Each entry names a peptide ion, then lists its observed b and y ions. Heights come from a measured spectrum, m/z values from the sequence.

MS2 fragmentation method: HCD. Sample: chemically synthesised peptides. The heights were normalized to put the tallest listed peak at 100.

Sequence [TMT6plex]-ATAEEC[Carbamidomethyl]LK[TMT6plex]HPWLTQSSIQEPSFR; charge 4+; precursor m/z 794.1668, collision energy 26
500.27	17	b9^3
506.27	33	y4
594.65	50	b11^3
632.35	50	b12^3
666.03	17	b13^3
681.38	17	b8^2
708.72	33	b14^3
737.73	33	b15^3
749.91	100	b9^2
763.37	33	y6
766.74	33	b16^3
789.90	83	y13^2
798.43	17	b10^2
838.43	33	y14^2
890.13	17	b19^3
963.49	17	y8
1050.52	33	y9
1279.63	33	y11

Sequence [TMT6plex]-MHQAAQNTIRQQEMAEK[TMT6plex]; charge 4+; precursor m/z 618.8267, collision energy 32
249.64	5	b2^2
313.67	95	b3^2
349.19	100	b4^2
361.21	10	b1
376.28	28	y1
384.70	38	b5^2
448.73	21	b6^2
498.27	54	b2
503.60	3	b11^3
505.32	38	y2
505.76	10	b7^2
546.29	10	b12^3
556.28	5	b8^2
576.36	54	y3
589.30	28	b13^3
616.33	3	y14^3
624.83	10	y8^2
626.33	15	b3
681.37	21	y9^2
690.87	5	b10^2
697.37	13	b4
707.40	26	y4
731.90	33	y10^2
754.90	3	b11^2
768.40	21	b5
788.92	82	y11^2
818.93	8	b12^2
836.44	10	y5
852.95	64	y12^2
883.45	38	b13^2
888.47	56	y13^2
896.46	3	b6
923.99	26	y14^2
948.97	8	b14^2
964.50	3	y6
984.49	3	b15^2
988.02	3	y15^2

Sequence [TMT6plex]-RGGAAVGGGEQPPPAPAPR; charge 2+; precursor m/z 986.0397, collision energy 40
175.12	42	y1
272.17	29	y2
386.27	29	b1
440.26	44	y4
456.76	10	b9^2
521.29	29	b10^2
585.31	100	b11^2
608.35	14	y6
633.84	35	b12^2
682.37	12	b13^2
705.40	17	y7
766.41	16	b15^2
802.46	100	y8
912.52	13	b9
930.52	35	y9
1041.56	98	b10
1169.62	68	b11
1230.62	43	y13
1329.69	19	y14
1400.73	20	y15
1528.79	13	y17
1531.82	17	b15
1585.81	53	y18

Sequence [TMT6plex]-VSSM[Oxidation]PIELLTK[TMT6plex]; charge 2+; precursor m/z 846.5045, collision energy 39
329.24	100	b1
376.28	79	y1
416.27	49	b2
477.32	77	y2
503.30	67	b3
590.41	41	y3
650.34	18	b4
703.49	31	y4
832.53	23	y5
945.62	3	y6
989.52	5	b7
1042.67	36	y7
1102.60	3	b8

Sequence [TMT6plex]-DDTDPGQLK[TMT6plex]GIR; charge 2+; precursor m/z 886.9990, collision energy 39
175.12	14	y1
288.20	2	y2
345.20	14	b1
460.22	29	b2
500.83	1	y7^2
549.35	28	y8^2
561.27	7	b3
657.39	1	y10^2
676.30	55	b4
702.48	3	y4
714.89	1	b9^2
815.57	2	y5
830.37	2	b6
958.43	4	b7
1000.65	2	y7
1071.52	1	b8
1097.70	100	y8
1212.73	1	y9
1313.77	2	y10
1428.80	2	y11

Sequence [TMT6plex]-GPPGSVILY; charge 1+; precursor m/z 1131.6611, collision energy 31
287.19	26	b1
384.24	17	b2
538.32	13	b4
625.35	52	b5
724.42	85	b6
748.42	5	y7
837.50	100	b7
845.48	77	y8
950.59	68	b8